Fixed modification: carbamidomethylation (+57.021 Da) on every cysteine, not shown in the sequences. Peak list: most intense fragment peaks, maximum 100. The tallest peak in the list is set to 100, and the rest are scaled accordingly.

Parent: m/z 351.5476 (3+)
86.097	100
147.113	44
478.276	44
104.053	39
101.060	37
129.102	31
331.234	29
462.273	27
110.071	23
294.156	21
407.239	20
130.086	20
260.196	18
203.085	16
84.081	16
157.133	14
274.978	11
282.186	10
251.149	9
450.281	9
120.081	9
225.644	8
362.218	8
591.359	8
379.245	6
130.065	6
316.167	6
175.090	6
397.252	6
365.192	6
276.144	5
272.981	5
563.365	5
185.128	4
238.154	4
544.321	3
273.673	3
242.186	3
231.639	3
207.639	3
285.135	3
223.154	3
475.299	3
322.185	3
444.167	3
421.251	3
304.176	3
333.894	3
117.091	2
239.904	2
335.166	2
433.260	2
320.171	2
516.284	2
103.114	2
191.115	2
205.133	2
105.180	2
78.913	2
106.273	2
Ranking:
1. GVHLAIMAIK (secure, 99%)
Modified residues: none
Formula: C48H85N13O11S
Theoretical neutral mass: 1051.6212 Da
Mass error: -0.2 ppm
Explained intensity: 77%
Bonds covered: 7 of 9
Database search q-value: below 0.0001
Residues whose order the peaks leave open: G1-H3
Ion assignments: 86.097 -> imm L/I | 147.113 -> y1 | 478.276 -> b5 | 104.053 -> imm M | 129.102 -> a2 | 331.234 -> y3 | 462.273 -> y4 | 110.071 -> imm H | 294.156 -> b3 | 407.239 -> b4 | 130.086 -> y1-NH3 | 260.196 -> y2 | 203.085 -> internal MA | 84.081 -> imm K-NH3 | 157.133 -> internal LA-CO | 251.149 -> internal HL | 450.281 -> a5 | 591.359 -> b6 | 379.245 -> a4 | 316.167 -> internal AIM | 175.090 -> internal MA-CO | 276.144 -> b3-H2O | 563.365 -> a6 | 185.128 -> internal LA | 242.186 -> y2-H2O | 231.639 -> y4^2+ | 223.154 -> internal HL-CO | 322.185 -> internal HLA | 421.251 -> internal VHLA

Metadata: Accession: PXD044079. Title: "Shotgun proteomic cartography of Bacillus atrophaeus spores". Taxonomy: Bacillus atrophaeus ATCC 9372. Sample conditions: strain: ATCC 9372; material: spores; extract: SDS-PAGE single band, trypsin digest. The sample was digested using trypsin. Spectrometer: Q Exactive HF.